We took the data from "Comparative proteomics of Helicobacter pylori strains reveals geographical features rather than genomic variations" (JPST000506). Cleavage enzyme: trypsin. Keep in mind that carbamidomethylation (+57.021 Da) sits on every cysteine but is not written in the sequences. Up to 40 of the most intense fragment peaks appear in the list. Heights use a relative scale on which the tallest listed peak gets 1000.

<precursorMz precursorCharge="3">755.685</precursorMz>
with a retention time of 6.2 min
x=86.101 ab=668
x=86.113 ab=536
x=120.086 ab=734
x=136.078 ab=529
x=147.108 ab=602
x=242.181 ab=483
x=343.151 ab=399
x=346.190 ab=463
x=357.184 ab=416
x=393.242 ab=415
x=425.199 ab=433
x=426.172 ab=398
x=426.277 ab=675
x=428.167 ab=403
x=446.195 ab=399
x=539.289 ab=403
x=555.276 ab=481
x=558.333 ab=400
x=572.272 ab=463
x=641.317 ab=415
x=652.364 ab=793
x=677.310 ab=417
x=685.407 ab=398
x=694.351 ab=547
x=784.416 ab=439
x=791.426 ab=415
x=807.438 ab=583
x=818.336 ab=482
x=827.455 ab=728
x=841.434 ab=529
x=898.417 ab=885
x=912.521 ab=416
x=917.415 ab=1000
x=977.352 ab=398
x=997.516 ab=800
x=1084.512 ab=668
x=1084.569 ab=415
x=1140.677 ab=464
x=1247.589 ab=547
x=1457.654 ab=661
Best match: VMLTYSLPSNEIVMDFYDK
Confidence: probable
Chemical formula: C103H157N21O32S2 | Calculated mass: 2264.0745 Da | Share of listed intensity explained: 17% | Cleavages seen: 5 of 18 | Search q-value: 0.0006
Fragment annotation: [(425.199, "y3"), (572.272, "y4"), (818.336, "y6"), (917.415, "y7"), (1457.654, "y12"), (136.078, "Y immonium")]